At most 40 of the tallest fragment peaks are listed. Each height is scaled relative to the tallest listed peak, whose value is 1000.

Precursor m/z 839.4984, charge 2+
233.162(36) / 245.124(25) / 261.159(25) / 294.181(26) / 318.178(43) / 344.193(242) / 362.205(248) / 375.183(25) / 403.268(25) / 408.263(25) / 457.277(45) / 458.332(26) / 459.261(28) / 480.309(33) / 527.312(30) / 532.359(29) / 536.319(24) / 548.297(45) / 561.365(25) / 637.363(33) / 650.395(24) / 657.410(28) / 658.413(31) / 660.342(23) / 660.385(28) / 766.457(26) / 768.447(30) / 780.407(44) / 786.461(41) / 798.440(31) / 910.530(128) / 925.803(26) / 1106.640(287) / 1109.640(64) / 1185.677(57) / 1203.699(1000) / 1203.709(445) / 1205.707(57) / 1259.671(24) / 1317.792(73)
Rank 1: FLTLPPVLHLQLMR 0.90
Chemical formula: C80H132N20O17S | Theoretical neutral mass: 1676.9800 Da | Explained intensity: 61% | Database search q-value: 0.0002 | Organism: Mus musculus | Precursor neutral mass: 1676.982 Da
Peak labels: 660.385 is y5, 910.530 is y7, 1106.640 is y9, 1203.699 is y10, 261.159 is b2, 362.205 is b3, 780.407 is y6-17, 344.193 is b3-18, 457.277 is b4-18, 233.162 is a2, 294.181 is int(PPV), 657.410 is int(PPVLHL)

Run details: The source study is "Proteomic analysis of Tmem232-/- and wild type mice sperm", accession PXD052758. Species: Mus musculus. Recorded for this sample: material: sperm from caudal epididymis; time: 8 weeks old; multiplexed genotypes: Tmem232 knockout and wild type. Digestion protease: trypsin. Instrument = timsTOF Pro. Processing: isotope clusters collapsed and converted to charge 1; other peaks left as measured.